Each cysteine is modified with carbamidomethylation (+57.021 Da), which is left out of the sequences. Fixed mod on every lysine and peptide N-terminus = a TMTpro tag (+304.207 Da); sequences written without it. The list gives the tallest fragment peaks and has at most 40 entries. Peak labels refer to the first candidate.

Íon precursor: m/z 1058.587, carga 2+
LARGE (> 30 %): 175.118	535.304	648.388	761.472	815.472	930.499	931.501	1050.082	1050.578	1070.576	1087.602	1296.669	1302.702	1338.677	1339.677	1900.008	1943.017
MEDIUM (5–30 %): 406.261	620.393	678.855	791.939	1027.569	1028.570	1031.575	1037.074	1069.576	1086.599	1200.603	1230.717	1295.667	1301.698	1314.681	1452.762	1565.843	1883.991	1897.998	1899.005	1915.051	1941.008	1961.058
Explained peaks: y1+ = 175.118, y7+ = 815.472, y8+ = 930.499, y9+ = 1086.599, b1+ = 406.261, b2+ = 535.304, b3+ = 648.388, b4+ = 761.472, b9+ = 1301.698, y9-NH3+ = 1069.576, y12-NH3+ = 1338.677, a3+ = 620.393, precursor-NH3++ = 1050.082, y8+ isotope = 931.501
Call: TELLPGDRDNLAIQTR
Match confidence: near certain
Elemental formula: C84[13C]7H155N25[15N]2O30
Calculated mass: 2115.1609 Da
Bonds covered: 8 of 15
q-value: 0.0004
Protein: Insulin-like growth factor-binding protein 7 (IGFBP7, Q16270)
Location: 206-221
Order taken from the database: P5-D7, N10-T15

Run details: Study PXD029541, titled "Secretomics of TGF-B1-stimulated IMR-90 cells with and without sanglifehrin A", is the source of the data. The biological source of the sample is Homo sapiens. Experimental condition: strain: IMR-90; material: lung fibroblast culture supernatant (secretome); method: TMT multiplexed, Orbitrap Fusion Lumos; extract: tryptic peptides. Digestion: trypsin.